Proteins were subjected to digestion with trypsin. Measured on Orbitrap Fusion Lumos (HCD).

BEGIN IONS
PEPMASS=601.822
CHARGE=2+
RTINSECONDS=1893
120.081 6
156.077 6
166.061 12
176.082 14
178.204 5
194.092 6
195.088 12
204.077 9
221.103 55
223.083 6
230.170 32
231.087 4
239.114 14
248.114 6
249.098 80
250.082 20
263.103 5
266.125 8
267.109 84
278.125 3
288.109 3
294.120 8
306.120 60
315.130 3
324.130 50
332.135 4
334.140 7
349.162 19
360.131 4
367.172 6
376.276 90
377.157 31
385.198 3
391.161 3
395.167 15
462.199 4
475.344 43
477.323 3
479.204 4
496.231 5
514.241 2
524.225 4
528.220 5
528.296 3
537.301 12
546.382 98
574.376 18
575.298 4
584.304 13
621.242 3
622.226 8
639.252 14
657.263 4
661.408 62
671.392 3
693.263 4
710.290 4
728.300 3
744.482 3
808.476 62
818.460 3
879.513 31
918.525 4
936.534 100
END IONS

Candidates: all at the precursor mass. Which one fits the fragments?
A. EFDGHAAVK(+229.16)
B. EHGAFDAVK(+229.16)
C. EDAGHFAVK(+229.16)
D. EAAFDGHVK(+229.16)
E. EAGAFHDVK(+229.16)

Answer: B
Matched b and y ions: 6 for A, 13 for B, 6 for C, 4 for D and 4 for E.

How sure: 0.99
Fragment ions:
120.081  Imm-F
195.088  int(HG)
230.170  intact tag
239.114  a2
249.098  b2-H2O
263.103  int(FD)
266.125  int(HGA)
267.109  b2
306.120  b3-H2O
324.130  b3
334.140  int(AFD)
367.172  a4
376.276  y1
377.157  b4-H2O
391.161  int(GAFD)
395.167  b4
475.344  y2
524.225  b5-H2O
528.296  y8-H2O²⁺
537.301  y8²⁺
546.382  y3
639.252  b6-H2O
657.263  b6
661.408  y4
710.290  b7-H2O
728.300  b7
808.476  y5
879.513  y6
918.525  y7-H2O
936.534  y7